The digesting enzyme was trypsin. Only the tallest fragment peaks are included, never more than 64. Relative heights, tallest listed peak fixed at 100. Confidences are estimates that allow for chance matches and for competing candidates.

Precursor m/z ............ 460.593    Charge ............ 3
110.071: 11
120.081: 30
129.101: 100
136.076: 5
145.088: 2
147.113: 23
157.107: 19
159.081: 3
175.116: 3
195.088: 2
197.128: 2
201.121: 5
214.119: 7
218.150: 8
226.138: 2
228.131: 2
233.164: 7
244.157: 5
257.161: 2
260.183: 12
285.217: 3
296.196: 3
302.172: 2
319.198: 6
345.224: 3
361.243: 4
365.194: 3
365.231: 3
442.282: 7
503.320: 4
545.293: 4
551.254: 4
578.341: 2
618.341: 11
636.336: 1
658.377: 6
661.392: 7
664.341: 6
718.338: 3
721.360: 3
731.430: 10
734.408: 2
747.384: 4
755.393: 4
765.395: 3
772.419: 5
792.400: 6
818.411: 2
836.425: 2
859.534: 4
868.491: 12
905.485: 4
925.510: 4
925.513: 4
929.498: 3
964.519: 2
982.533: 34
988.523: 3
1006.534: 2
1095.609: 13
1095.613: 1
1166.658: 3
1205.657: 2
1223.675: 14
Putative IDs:
- GVGAIGGHIDALTAK, probability 0.99
Intensity explained: 55%
Measured neutral mass: 1378.757 Da
Order taken from the database: G1-V2, A11-L12
Peaks accounted for:
110.071: 11 (imm H)
120.081: 30 (n/a)
129.101: 100 (a2)
136.076: 5 (n/a)
145.088: 2 (n/a)
147.113: 23 (y1)
157.107: 19 (n/a)
159.081: 3 (n/a)
175.116: 3 (n/a)
195.088: 2 (internal GH)
197.128: 2 (n/a)
201.121: 5 (y2-17)
214.119: 7 (b3)
218.150: 8 (y2)
226.138: 2 (n/a)
228.131: 2 (n/a)
233.164: 7 (n/a)
244.157: 5 (n/a)
257.161: 2 (n/a)
260.183: 12 (n/a)
285.217: 3 (n/a)
296.196: 3 (n/a)
302.172: 2 (y3-17)
319.198: 6 (y3)
345.224: 3 (n/a)
361.243: 4 (n/a)
365.194: 3 (internal IGGH)
365.231: 3 (n/a)
442.282: 7 (n/a)
503.320: 4 (y5)
545.293: 4 (n/a)
551.254: 4 (n/a)
578.341: 2 (n/a)
618.341: 11 (y6)
636.336: 1 (n/a)
658.377: 6 (n/a)
661.392: 7 (n/a)
664.341: 6 (n/a)
718.338: 3 (n/a)
721.360: 3 (n/a)
731.430: 10 (y7)
734.408: 2 (n/a)
747.384: 4 (n/a)
755.393: 4 (n/a)
765.395: 3 (n/a)
772.419: 5 (n/a)
792.400: 6 (n/a)
818.411: 2 (n/a)
836.425: 2 (n/a)
859.534: 4 (n/a)
868.491: 12 (y8)
905.485: 4 (n/a)
925.510: 4 (y9)
925.513: 4 (n/a)
929.498: 3 (n/a)
964.519: 2 (y10-18)
982.533: 34 (y10)
988.523: 3 (n/a)
1006.534: 2 (n/a)
1095.609: 13 (n/a)
1095.613: 1 (y11)
1166.658: 3 (y12)
1205.657: 2 (y13-18)
1223.675: 14 (y13)